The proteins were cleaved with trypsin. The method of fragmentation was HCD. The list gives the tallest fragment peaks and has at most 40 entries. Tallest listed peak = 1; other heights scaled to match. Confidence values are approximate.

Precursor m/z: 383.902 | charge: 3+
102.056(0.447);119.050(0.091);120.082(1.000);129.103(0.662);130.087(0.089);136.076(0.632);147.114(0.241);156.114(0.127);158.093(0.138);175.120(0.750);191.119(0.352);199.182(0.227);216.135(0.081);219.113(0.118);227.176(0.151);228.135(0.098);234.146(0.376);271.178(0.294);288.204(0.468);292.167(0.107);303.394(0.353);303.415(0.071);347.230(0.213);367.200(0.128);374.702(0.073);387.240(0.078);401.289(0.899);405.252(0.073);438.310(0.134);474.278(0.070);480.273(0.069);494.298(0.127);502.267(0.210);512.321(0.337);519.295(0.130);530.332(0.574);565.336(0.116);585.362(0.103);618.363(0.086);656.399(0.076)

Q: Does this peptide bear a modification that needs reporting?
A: None.

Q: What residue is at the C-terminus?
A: The residue is lysine (K).

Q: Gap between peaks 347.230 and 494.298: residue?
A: A gap of 147.068 fits phenylalanine (F), residue mass 147.068.

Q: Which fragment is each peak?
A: 147.114 [y(1)+ +K], 234.146 [y(2)+ +S], 347.230 [y(3)+ +L], 494.298 [y(4)+ +F], 565.336 [y(5)+ +A], 585.362 [b(5)+], 656.399 [b(6)+ +A], 129.103 [y(1)-H2O+], 130.087 [y(1)-NH3+], 216.135 [y(2)-H2O+], 438.310 [b(4)-H2O+], 102.056 [immonium E], 120.082 [immonium F]

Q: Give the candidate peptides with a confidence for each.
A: KLLTEAFLSK
Match probability: 0.99

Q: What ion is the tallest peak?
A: The ion observed at m/z 120.082 is immonium F. It represents the immonium ion of phenylalanine.

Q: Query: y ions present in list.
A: y1, y2, y3, y4 and y5.